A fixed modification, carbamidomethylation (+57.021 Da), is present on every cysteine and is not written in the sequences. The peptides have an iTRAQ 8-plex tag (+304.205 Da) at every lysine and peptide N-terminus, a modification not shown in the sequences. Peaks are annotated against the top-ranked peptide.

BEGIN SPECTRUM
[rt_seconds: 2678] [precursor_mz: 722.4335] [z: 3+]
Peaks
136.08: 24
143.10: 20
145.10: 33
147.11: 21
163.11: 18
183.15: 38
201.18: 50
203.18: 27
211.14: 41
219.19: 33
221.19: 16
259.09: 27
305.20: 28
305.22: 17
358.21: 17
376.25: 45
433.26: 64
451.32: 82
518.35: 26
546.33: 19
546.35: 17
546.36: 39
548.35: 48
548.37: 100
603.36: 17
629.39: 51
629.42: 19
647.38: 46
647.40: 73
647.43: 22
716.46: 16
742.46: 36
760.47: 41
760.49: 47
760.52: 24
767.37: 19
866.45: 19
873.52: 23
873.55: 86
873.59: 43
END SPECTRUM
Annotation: 451.32 y(1) +K | 548.37 y(2) +P | 376.25 b(1) +A | 433.26 b(2) +G | 546.36 b(3) +I | 647.40 b(4) +T | 760.49 b(5) +I | 873.59 b(6) +L | 629.39 b(4)-H2O | 742.46 b(5)-H2O | 518.35 a(3) | 183.15 internal LP-CO | 211.14 internal LP | 358.21 internal PLF
ID: AGITILPLFSQATPK
ID confidence: 99%
PTMs: only the fixed ones; Elemental formula: C87[13C]14H169N23[15N]2O26; Mass error: -13.6 ppm; Intensity explained: 49%; Backbone bonds with an ion: 8 of 14; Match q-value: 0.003; Precursor neutral mass: 2164.279 Da; Termini: one end was not made by the enzyme; Residues whose order the peaks leave open: P7-T13

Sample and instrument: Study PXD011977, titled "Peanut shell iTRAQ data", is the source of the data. In terms of species, the sample is from Arachis hypogaea. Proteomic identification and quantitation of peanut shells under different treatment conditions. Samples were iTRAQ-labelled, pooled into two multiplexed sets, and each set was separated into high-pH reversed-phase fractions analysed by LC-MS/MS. Experimental condition: run type: fraction series; material: shell; extract: high-pH reversed-phase peptide fraction; itraq channels: mixed treatment conditions. Cleaved with trypsin. Instrument | TripleTOF 5600.